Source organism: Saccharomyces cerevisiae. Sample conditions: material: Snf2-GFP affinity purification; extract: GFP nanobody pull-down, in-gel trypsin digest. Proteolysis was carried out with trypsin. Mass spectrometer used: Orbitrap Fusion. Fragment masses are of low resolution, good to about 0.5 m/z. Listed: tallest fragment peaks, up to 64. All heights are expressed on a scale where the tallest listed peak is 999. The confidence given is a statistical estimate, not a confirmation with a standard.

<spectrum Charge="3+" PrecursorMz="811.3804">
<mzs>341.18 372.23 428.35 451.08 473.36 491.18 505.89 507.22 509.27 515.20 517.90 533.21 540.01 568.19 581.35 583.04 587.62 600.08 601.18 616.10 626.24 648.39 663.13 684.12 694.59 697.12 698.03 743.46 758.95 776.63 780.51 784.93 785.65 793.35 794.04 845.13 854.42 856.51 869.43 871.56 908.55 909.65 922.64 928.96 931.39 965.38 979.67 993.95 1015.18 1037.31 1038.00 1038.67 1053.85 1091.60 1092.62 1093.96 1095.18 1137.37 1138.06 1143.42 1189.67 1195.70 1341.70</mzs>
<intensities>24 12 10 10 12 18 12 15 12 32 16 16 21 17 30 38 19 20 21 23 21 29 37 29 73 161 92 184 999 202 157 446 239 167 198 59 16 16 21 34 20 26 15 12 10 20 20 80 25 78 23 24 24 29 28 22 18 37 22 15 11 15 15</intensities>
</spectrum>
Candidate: SASISGISDHQQ[+0.9840]EGYQPLEQEK
Chance of being right: 45%
Not ruled out: SASISGISDHQ[+0.9840]QEGYQPLEQEK (40%)
These differ only in where the modification sits.
Protein: Suppressor of mar1-1 protein (SUM1, P46676); Protein positions: 621-642; Neutral mass: 2431.119 Da
Peak labels, taking the likeliest candidate: 743.46 -> y6, 871.56 -> y7, 1091.60 -> y9, 965.38 -> y16²⁺, 993.95 -> y17²⁺, 1093.96 -> y19²⁺, 758.95 -> y20³⁺, 1015.18 -> b19²⁺, 515.20 -> y4-H2O, 776.63 -> y21-H2O³⁺, 341.18 -> b4-H2O